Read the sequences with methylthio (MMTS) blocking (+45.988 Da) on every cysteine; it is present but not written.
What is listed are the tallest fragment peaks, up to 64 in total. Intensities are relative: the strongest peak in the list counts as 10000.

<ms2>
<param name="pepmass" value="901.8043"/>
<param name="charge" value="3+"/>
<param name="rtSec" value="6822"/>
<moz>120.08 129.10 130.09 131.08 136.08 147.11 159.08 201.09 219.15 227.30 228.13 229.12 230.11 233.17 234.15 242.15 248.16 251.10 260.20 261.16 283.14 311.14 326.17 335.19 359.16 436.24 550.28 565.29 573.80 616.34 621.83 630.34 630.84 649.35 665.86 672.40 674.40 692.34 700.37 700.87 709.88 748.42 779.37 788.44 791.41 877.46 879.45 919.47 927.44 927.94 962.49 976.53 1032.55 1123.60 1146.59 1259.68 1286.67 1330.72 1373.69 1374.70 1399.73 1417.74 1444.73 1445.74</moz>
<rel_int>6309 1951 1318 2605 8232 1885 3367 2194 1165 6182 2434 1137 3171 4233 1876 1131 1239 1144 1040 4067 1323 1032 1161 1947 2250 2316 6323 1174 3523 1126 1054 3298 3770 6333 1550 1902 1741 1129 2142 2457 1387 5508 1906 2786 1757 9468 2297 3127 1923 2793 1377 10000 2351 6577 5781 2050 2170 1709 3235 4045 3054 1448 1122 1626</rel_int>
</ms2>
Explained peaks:
y1: 147.11
y2: 234.15
y3: 335.19
y4: 436.24
y5: 550.28
y6: 649.35
y7: 748.42
y8: 877.46
y9: 976.53
y10: 1123.60
y11: 1286.67
y12: 1373.69
y13: 1444.73
b2: 159.08
b3: 230.11
b4: 359.16
b7: 692.34
b8: 791.41
b9: 919.47
b10: 1032.55
b11: 1146.59
b11^2: 573.80
b12: 1259.68
b12^2: 630.34
b13: 1330.72
b13^2: 665.86
b14: 1417.74
y1-H2O: 129.10
y1-NH3: 130.09
b11-NH3^2: 565.29
b12-NH3^2: 621.83
b14-H2O: 1399.73
b14-H2O^2: 700.37
a2: 131.08
int(AE): 201.09
int(VQ): 228.13
int(VE): 229.12
int(QL): 242.15
int(SY): 251.10
int(YF-CO): 283.14
int(YF): 311.14
int(EPV): 326.17
int(PVHVQL): 674.40
imm. F: 120.08
imm. Y: 136.08
b12^2 isotope: 630.84
b14-H2O^2 isotope: 700.87
y12 isotope: 1374.70
y13 isotope: 1445.74
Proposed sequence: SAAEPVHVQLNLASYFVEVVNTTSK (0.99)
Error: -0.2 ppm; Matched intensity: 81%; Bonds covered: 21 of 24; Observed mass: 2702.391 Da; Residues the ladder does not order: S1-A2, P5-H7

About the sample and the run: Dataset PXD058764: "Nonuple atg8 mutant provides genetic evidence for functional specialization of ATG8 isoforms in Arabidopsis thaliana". Species: Arabidopsis thaliana. The sample: strain: Col-0; material: seedlings, 7-day-old; extract: streptavidin pull-down of biotinylated proteins, on-bead trypsin digest. Digestion was done with trypsin. Precursors were fragmented using HCD; instrument: Orbitrap Exploris 480.